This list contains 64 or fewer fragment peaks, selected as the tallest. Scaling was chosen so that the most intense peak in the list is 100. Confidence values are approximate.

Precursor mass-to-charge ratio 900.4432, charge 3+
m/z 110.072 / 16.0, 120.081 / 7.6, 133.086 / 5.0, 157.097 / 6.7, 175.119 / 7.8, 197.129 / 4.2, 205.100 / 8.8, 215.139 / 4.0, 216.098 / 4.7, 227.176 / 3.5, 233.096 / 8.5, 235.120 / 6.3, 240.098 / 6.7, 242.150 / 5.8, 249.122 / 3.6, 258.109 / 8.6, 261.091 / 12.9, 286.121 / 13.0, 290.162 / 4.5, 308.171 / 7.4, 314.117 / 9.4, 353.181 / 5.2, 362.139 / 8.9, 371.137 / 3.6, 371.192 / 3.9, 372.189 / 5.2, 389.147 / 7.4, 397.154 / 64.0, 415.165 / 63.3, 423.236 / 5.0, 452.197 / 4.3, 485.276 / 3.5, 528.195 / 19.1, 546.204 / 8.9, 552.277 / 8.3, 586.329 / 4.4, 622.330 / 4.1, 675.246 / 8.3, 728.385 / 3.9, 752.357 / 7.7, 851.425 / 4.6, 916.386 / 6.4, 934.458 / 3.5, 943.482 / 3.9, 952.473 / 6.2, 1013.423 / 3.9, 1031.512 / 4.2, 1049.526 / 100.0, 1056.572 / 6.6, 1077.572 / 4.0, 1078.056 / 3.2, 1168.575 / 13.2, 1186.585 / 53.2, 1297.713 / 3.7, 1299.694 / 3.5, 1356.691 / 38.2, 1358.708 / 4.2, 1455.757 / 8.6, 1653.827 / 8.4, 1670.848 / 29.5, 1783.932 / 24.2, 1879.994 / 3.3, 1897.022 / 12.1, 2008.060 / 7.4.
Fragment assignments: 110.072 (imm(H)), 120.081 (imm(F)), 157.097 (int VG), 175.119 (y1), 197.129 (int IT-H2O), 205.100 (int TM-CO), 215.139 (int IT), 216.098 (int NT), 227.176 (int LI), 233.096 (int TM), 235.120 (int HP), 240.098 (int EQ-H2O), 242.150 (int QL), 249.122 (int FT), 258.109 (int EQ), 261.091 (int ME), 286.121 (a3), 308.171 (int GIH), 314.117 (b3), 353.181 (int EQL-H2O), 362.139 (int TME), 371.137 (int MEQ-H2O), 371.192 (int EQL), 372.189 (int NTVG), 389.147 (int MEQ), 397.154 (b4-H2O), 415.165 (b4), 423.236 (y3), 528.195 (b5-H2O), 546.204 (b5), 552.277 (y4), 675.246 (b6), 728.385 (y13++), 752.357 (y6), 851.425 (y7), 916.386 (b8), 934.458 (y8-H2O), 952.473 (y8), 1031.512 (y9-H2O), 1049.526 (y9), 1077.572 (y19++), 1168.575 (y10-H2O), 1186.585 (y10), 1356.691 (y12), 1455.757 (y13), 1653.827 (y15-NH3), 1670.848 (y15), 1783.932 (y16), 1879.994 (y17-NH3), 1897.022 (y17), 2008.060 (y18-NH3)
ID: C(pyrocam)GITMEQLINTVGIHPTVAEEFTR (confidence 0.70)
Neutral mass: 2698.308 Da

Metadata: Species in the dataset: Spodoptera frugiperda and Trichoplusia ni. Conditions of this sample: strain: Sf21; material: cells; extract: tryptic peptides, high pH reversed-phase prefractionated; method: MaxQuant Andromeda peak list, HCD FTMS. Peptides were produced with trypsin as the protease. Where isotope peaks gave a fragment's charge, it was converted to its singly charged m/z.